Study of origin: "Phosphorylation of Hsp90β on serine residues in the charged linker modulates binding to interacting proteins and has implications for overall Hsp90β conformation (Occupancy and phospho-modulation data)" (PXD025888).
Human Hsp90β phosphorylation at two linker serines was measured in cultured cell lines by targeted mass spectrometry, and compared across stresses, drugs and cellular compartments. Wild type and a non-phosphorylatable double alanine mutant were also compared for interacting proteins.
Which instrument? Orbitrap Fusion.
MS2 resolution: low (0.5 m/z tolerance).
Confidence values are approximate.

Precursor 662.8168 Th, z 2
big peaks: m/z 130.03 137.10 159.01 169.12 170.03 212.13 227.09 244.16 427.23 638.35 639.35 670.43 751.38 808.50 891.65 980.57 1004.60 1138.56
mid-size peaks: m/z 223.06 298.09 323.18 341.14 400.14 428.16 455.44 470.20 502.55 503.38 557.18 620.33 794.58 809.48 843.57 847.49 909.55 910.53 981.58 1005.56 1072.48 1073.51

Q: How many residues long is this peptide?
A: Number of residues: 12.

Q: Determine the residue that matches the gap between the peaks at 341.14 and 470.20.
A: The observed gap, 129.06, agrees with the residue mass of glutamate (E), 129.04.

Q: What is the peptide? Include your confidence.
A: WGSNELPAEEGK[Label:13C(6)15N(2)]
ID confidence: almost certain, 99%
Other contenders: none close

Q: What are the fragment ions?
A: 638.35 -> y6 | 137.10 -> y1-H2O | 639.35 -> y6 13C | 212.13 -> y2 | 427.23 -> b4-H2O | 751.38 -> y7 | 1138.56 -> y11 | 244.16 -> b2 | 557.18 -> b5-NH3 | 341.14 -> y3 | 620.33 -> y6-H2O | 470.20 -> y4 | 323.18 -> y3-H2O

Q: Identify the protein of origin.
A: Sarcoplasmic/endoplasmic reticulum calcium ATPase 2 (ATP2A2, P16615), residues 36 to 47.

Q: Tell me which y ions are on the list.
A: y2, y3, y4, y6, y7 and y11.

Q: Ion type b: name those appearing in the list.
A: b2.